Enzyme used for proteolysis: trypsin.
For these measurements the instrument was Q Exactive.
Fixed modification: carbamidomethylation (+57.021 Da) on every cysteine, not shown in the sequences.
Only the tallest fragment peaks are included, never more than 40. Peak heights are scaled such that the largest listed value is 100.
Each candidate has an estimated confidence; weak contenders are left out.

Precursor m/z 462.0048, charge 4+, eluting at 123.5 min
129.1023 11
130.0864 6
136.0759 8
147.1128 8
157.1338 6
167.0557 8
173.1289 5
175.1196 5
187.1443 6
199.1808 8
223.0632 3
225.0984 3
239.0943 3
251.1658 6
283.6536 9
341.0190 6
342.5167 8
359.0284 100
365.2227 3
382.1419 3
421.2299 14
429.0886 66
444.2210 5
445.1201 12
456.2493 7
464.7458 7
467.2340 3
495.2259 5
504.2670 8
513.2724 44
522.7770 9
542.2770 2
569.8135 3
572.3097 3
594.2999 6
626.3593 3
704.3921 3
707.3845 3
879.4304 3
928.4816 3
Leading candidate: LSM(+15.99)FVLLPSHSKDNLK
Match probability: 99%
Modified residues: oxidation on M3
Error: +1.9 ppm
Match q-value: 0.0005
Measured neutral mass: 1843.990 Da
Residues the ladder does not order: L1-F4, S11-L15
Assigned peaks: y1 (147.11) | y6 (704.39) | y7++ (421.23) | y8 (928.48) | y8++ (464.75) | y9++ (513.27) | y9+++ (342.52) | y10++ (569.81) | y11++ (626.36) | b4 (495.23) | b5 (594.30) | b6 (707.38) | y1-H2O (129.10) | y1-NH3 (130.09) | y9-H2O++ (504.27) | a2 (173.13) | a4 (467.23) | SM(+15.99)F internal (382.14)